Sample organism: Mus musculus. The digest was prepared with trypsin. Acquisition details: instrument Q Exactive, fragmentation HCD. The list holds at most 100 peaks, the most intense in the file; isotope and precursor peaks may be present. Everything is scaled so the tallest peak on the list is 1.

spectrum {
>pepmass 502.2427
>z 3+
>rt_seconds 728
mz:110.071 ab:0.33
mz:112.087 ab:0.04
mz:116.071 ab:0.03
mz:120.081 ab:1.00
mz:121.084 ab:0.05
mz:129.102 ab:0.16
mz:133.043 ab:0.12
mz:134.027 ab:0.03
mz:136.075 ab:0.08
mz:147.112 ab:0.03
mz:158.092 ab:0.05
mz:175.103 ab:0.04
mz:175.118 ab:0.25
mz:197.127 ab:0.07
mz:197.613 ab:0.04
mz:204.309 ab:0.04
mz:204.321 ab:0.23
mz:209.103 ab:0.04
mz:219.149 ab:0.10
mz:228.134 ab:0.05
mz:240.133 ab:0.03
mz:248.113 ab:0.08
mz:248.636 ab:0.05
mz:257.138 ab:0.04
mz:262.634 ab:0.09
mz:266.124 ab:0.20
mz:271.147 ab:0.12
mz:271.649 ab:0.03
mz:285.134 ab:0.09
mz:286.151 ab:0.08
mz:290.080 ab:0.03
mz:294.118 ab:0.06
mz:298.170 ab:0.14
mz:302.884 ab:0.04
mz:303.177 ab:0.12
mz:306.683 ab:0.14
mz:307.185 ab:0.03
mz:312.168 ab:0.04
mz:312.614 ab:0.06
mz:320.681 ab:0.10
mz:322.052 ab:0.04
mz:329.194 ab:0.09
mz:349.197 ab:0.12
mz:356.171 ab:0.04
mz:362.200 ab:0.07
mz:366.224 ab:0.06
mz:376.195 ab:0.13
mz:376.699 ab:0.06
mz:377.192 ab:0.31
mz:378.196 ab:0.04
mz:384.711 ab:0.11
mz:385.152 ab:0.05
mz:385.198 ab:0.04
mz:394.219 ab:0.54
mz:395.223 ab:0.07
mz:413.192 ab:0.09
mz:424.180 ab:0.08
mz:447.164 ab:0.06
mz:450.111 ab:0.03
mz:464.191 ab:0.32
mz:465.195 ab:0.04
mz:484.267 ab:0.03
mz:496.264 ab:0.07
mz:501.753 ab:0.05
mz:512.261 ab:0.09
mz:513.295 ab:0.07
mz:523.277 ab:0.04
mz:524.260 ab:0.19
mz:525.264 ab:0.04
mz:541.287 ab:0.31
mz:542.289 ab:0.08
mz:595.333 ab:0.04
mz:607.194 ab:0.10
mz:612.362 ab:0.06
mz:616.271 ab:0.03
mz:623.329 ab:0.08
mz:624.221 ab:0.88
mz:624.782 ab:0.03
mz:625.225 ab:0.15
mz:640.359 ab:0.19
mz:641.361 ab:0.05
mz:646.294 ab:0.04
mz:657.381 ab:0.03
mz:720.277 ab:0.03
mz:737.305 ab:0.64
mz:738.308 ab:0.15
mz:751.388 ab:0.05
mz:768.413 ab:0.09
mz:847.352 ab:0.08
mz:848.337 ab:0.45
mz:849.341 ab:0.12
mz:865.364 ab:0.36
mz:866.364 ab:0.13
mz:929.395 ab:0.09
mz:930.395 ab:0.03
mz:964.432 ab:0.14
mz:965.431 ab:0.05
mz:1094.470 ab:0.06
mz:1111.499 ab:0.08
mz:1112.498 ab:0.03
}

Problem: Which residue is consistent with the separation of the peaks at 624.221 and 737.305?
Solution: The step is 113.084; leucine or isoleucine (L/I) has residue mass 113.084 and matches it.

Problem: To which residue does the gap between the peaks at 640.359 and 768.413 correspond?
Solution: The spacing comes out at 128.054. That corresponds to glutamine (Q), residue mass 128.059.

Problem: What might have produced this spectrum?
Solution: KGAHFVQLC[+57.0215]C[+57.0215]Q[+0.9840]R
ID confidence: 99%

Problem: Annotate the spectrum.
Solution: 110.071 is imm(H), 112.087 is imm(R-NH3), 120.081 is b3-H2O++, 133.043 is imm(C(cam)), 158.092 is y1-NH3+, 175.118 is y1+, 197.613 is b4++, 209.103 is AH internal, 228.134 is VQ internal, 240.133 is b3-NH3+, 257.138 is HF-CO internal, 262.634 is b5-NH3++, 266.124 is GAH internal, 271.147 is b5++, 271.649 is b5++ isotope, 285.134 is HF internal, 286.151 is y2-H2O+, 290.080 is C[+57.0215]Q[+0.9840] internal, 312.168 is b6-NH3++, 312.614 is y4++, 320.681 is b6++, 356.171 is AHF internal, 366.224 is a4+, 376.195 is b7-NH3++, 376.699 is b7-NH3++ isotope, 377.192 is b4-NH3+, 378.196 is b4-NH3+ isotope, 384.711 is b7++, 394.219 is b4+, 395.223 is b4+ isotope, 413.192 is GAHF internal, 447.164 is y3-NH3+, 450.111 is C[+57.0215]C[+57.0215]Q[+0.9840] internal, 464.191 is y3+, 465.195 is y3+ isotope, 512.261 is b9-H2O++, 513.295 is a5+, 523.277 is b5-H2O+, 524.260 is b5-NH3+, 525.264 is b5-NH3+ isotope, 541.287 is b5+, 542.289 is b5+ isotope, 607.194 is y4-NH3+, 612.362 is a6+, 616.271 is y9-NH3++, 623.329 is b6-NH3+, 624.221 is y4+, 624.782 is y9++, 625.225 is y4+ isotope, 640.359 is b6+, 641.361 is b6+ isotope, 720.277 is y5-NH3+, 737.305 is y5+, 738.308 is y5+ isotope, 751.388 is b7-NH3+, 768.413 is b7+, 848.337 is y6-NH3+, 849.341 is y6-NH3+ isotope, 865.364 is y6+, 866.364 is y6+ isotope, 964.432 is y7+, 965.431 is y7+ isotope, 1094.470 is y8-NH3+, 1111.499 is y8+, 1112.498 is y8+ isotope